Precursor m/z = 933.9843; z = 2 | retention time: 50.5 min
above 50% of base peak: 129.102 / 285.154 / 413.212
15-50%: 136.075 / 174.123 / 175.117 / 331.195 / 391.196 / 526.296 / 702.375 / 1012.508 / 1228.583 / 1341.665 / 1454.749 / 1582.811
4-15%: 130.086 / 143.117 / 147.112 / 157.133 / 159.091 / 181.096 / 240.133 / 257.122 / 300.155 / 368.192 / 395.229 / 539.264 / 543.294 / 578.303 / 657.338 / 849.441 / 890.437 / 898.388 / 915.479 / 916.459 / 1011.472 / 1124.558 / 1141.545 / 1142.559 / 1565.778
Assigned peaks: 147.112 -> y1 +K | 331.195 -> y3 +PS | 702.375 -> y7 | 849.441 -> y8 +F | 1012.508 -> y9 +Y | 1141.545 -> y10 +E | 1228.583 -> y11 +S | 1341.665 -> y12 +I | 1454.749 -> y13 +L | 1582.811 -> y14 +Q | 285.154 -> b2 +(cam)-VQ | 413.212 -> b3 +Q | 526.296 -> b4 +L | 130.086 -> y1-NH3 | 1565.778 -> y14-NH3 | 129.102 -> a1 | 257.122 -> QQ internal | 136.075 -> imm(Y)
Best candidate: (cam)-VQQLISEYFGGKEPSK
Confidence: 0.70

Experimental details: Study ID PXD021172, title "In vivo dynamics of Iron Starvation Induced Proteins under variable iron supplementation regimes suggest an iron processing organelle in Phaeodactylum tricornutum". Sample origin: Phaeodactylum tricornutum. Sample conditions: material: cells. Digestion enzyme: trypsin. The mass spectrometer used for acquisition was Q Exactive Plus.